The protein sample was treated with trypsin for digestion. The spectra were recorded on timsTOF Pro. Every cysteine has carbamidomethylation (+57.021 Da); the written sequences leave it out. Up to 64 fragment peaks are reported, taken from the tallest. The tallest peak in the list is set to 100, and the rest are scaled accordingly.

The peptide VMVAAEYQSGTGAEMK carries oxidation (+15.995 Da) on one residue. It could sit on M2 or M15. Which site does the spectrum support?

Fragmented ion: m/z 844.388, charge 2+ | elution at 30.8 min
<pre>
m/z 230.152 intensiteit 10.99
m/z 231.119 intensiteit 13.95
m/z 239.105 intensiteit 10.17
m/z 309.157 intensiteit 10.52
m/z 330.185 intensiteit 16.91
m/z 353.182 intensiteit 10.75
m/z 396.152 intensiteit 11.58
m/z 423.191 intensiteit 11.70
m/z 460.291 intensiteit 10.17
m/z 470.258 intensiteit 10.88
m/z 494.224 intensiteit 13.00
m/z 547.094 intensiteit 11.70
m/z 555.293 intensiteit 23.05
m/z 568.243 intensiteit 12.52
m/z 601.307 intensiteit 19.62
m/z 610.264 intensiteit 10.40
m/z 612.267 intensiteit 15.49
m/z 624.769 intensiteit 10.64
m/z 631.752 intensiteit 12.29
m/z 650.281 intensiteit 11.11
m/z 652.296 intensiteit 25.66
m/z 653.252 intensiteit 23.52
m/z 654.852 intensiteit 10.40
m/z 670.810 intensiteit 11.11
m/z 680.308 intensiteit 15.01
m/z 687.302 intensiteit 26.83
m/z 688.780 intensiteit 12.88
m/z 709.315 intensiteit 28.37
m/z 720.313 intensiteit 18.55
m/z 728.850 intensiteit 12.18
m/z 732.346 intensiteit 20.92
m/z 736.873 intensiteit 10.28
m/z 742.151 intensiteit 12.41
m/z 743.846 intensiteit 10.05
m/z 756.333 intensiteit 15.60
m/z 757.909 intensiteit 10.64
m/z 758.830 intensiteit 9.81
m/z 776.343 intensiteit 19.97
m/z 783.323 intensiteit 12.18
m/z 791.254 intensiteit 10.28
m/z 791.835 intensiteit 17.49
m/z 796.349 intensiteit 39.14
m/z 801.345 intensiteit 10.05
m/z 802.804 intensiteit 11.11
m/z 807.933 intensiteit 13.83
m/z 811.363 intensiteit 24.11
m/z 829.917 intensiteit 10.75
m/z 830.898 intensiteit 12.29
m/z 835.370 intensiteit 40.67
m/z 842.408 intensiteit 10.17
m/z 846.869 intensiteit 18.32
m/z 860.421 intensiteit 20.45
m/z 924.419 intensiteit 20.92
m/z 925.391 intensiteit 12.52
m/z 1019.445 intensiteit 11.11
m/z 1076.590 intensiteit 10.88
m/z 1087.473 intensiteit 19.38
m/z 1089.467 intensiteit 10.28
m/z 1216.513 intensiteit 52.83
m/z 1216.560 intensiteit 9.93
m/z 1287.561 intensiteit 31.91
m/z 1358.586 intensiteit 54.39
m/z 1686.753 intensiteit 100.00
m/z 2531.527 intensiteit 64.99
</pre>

ion(s): y8+ at 796.349, y11+ at 1216.513 and y13+ at 1358.586 | fits: M15 | does not fit: M2. Site = M15; peptide = VMVAAEYQSGTGAEM(ox)K.

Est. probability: 0.99
Explained peaks: 1358.586 (y13+), 1216.513 (y11+), 835.370 (p-H2O++), 796.349 (y8+), 1287.561 (y12+), 709.315 (y7+), 652.296 (y6+), 924.419 (y9+), 601.307 (b6+), 1087.473 (y10+), 330.185 (b3+), 231.119 (b2+), 494.224 (y4+), 423.191 (y3+), 1019.445 (b10-NH3+)